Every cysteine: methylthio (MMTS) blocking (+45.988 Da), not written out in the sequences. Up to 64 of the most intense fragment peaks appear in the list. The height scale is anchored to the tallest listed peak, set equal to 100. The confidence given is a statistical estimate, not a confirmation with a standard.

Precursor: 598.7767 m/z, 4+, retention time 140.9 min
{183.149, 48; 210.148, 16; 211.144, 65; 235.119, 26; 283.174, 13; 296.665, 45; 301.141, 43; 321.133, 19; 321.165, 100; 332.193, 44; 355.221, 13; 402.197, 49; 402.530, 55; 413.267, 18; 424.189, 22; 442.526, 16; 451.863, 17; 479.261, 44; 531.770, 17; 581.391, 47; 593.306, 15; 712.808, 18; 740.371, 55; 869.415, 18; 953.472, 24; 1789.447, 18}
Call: PLFPHVLCHNCAVEFNFGQK - 99%
Modifications: only the fixed ones
Calculated mass: 2391.0785 Da
Share of listed intensity explained: 60%
Backbone bonds with an ion: 11 of 19
From protein: Heterogeneous nuclear ribonucleoprotein U (HNRNPU, Q00839)
Residues: 443-462
Labelled peaks: {"183.15": "a2", "211.14": "b2", "235.12": "int. PH", "296.67": "b5 2+", "332.19": "y3", "402.20": "b10 3+", "402.53": "b10 3+ iso1", "451.86": "b11 3+", "479.26": "y4", "593.31": "y5", "712.81": "b12 2+", "740.37": "y6", "869.42": "y7", "953.47": "b8"}

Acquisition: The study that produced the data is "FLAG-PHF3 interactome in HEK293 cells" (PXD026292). The sample derives from Homo sapiens. Experimental condition: strain: HEK293T; material: cells (anti-FLAG immunoprecipitate); time: 48 h after transfection; extract: glycine eluate, trypsin digest. The protease here was trypsin. Mass spectrometer: Q Exactive. Fragmentation method: HCD.